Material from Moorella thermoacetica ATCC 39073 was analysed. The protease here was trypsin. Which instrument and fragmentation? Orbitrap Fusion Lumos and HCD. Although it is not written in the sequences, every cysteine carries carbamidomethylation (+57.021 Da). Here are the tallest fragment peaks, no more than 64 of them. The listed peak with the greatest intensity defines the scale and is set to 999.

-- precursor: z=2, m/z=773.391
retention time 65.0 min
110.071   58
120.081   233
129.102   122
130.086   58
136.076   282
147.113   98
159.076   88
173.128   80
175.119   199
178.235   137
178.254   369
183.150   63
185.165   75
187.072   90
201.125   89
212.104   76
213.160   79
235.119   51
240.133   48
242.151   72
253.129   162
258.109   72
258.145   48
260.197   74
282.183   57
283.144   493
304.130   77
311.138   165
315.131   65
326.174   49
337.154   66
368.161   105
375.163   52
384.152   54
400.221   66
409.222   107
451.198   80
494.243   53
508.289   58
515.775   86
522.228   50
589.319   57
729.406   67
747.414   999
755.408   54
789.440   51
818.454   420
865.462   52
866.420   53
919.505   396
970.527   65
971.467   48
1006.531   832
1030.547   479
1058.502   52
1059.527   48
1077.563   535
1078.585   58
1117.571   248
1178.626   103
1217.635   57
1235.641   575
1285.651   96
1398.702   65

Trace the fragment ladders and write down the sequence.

The neutral mass is 1544.767 Da for the 2+ precursor at m/z 773.391.

y series, read from the C-terminus, starting from water plus a proton (19.018):
y1 175.119: +156.101 = R
y3 409.222: +234.103 = possibly A + Y, or F + S, or H + P
y4 508.289: +99.067 = V
y? 747.414: +239.125 = a gap that this step does not resolve
y? 818.454: +71.040 = A
y? 919.505: +101.051 = T
y? 1006.531: +87.026 = S
y? 1077.563: +71.032 = A
y? 1178.626: +101.063 = T
y? 1235.641: +57.015 = G
y? 1398.702: +163.061 = Y
From the final y ion to the full peptide (MH+): 147.07 = F

b ions: N-terminus first, starting mass one proton (1.007):
b2 311.138: +310.131 = possibly F + Y
b3 368.161: +57.023 = G

What the steps support is FYGTASTA{239.125}V{234.103}R; they leave the rest open.

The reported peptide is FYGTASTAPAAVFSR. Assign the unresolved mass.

239.125 Da is PAA, whose residues add up to 239.127.
234.103 Da is FS, whose residues add up to 234.100.
The whole peptide comes to 1544.762 Da, against 1544.767 measured.

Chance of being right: 99%
Peak identities:
- 120.081: imm F
- 136.076: imm Y
- 159.076: internal-GT
- 175.119: y1
- 240.133: internal-APA
- 242.151: internal-AAV
- 283.144: a2
- 311.138: b2
- 368.161: b3
- 409.222: y3
- 451.198: b4-H2O
- 508.289: y4
- 729.406: y7-H2O
- 747.414: y7
- 818.454: y8
- 919.505: y9
- 1006.531: y10
- 1077.563: y11
- 1178.626: y12
- 1217.635: y13-H2O
- 1235.641: y13
- 1398.702: y14
Probable second peptide in the scan: GEAGLSPGSSLAEELK, charge 2, m/z 772.89; its peaks: y1 147.113, b2 187.072, b3 258.109, y2 260.197, b4 315.131, y5 589.319, y7 789.440, y10 1030.547, y11 1117.571